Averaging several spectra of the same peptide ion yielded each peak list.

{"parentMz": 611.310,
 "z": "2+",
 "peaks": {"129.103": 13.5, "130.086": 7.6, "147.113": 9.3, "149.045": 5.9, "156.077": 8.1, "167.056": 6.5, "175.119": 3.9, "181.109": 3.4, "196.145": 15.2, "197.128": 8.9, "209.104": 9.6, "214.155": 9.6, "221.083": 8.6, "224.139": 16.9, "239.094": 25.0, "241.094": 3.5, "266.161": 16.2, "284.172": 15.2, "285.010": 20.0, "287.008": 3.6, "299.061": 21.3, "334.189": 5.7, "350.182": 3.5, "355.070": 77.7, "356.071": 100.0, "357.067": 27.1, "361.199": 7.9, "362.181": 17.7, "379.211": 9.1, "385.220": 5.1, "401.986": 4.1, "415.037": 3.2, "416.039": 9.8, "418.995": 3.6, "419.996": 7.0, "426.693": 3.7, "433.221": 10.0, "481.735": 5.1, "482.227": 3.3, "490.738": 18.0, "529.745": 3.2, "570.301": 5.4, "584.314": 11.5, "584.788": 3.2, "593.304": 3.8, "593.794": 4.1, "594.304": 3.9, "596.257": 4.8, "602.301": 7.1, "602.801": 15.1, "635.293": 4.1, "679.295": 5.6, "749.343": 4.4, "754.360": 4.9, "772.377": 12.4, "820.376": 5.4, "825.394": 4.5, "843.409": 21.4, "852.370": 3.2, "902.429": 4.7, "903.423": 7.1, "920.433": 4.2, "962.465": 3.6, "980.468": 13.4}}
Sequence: QLHAW[Oxidation]NATHK
Match confidence: secure, 99%
Modifications: oxidation on W5
Elemental formula: C54H80N18O15
Calculated monoisotopic mass: 1220.6051 Da
Share of listed intensity explained: 38%
Cleavages seen: 7 of 9
Protein: Methylglyoxal reductase DkgA (dkgA, Q46857)
Taxon: Escherichia coli
Stretches of unproven order: Q1-L2, N6-A7
Fragment assignments: y1-H2O (129.103), y1-NH3 (130.086), y1 (147.113), a2 (214.155), b2-H2O (224.139), y2-H2O (266.161), y2 (284.172), b3-H2O (361.199), b3-NH3 (362.181), b3 (379.211), y3 (385.220), b4-NH3 (433.221), y8-H2O++ (481.735), y8-NH3++ (482.227), y8++ (490.738), b9-NH3++ (529.745), y5 (570.301), prec-H2O++ (602.301), prec-NH3++ (602.801), b5-NH3 (635.293), b6-NH3 (749.343), y6-H2O (754.360), y6 (772.377), b7-NH3 (820.376), y7-H2O (825.394), y7 (843.409), b8-H2O (920.433), y8-H2O (962.465), y8 (980.468)

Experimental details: This one is from Escherichia coli. Fragmentation: HCD.